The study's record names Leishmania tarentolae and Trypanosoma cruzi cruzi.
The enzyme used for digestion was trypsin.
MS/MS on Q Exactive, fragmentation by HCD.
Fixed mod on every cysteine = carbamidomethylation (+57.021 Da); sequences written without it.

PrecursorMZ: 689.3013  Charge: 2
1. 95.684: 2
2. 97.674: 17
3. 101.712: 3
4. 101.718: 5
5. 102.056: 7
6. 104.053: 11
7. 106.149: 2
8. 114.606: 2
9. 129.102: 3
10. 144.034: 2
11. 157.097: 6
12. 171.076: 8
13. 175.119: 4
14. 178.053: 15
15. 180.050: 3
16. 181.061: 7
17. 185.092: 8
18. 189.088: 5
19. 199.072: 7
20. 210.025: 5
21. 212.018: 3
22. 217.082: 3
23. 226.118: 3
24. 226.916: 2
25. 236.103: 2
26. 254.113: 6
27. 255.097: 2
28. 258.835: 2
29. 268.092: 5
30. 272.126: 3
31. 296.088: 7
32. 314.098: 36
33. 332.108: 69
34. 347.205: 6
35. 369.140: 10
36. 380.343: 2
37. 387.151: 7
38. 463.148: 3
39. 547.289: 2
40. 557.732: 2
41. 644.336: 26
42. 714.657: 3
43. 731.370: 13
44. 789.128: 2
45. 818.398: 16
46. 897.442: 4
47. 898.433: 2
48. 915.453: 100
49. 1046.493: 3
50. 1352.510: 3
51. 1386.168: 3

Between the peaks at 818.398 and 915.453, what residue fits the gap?
Observed 97.055, residue mass 97.053, matched to proline (P).

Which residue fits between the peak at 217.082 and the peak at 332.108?
The match is aspartate (D): gap 115.026, residue mass 115.027.

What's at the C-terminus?
R, that is, arginine.

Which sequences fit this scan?
ESDMPSSPAETAR
Conf.: 99%
Runners-up: none found

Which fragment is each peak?
a1 at 102.056 | M immonium at 104.053 | int. PS-CO at 157.097 | y1 at 175.119 | int. PS at 185.092 | a2 at 189.088 | b2-H2O at 199.072 | b2 at 217.082 | int. PSS-H2O at 254.113 | int. PSS at 272.126 | b3-H2O at 314.098 | b3 at 332.108 | y3 at 347.205 | b4 at 463.148 | y5 at 547.289 | y6 at 644.336 | y7 at 731.370 | y8 at 818.398 | y9-H2O at 897.442 | y9-NH3 at 898.433 | y9 at 915.453 | y10 at 1046.493

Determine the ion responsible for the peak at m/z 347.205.
m/z 347.205, ion y3, the last 3 residues (TAR), charge 1+.

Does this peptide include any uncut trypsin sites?
It has none.

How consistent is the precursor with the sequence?
That is an error of +0.2 ppm, since the calculated m/z is 689.3012.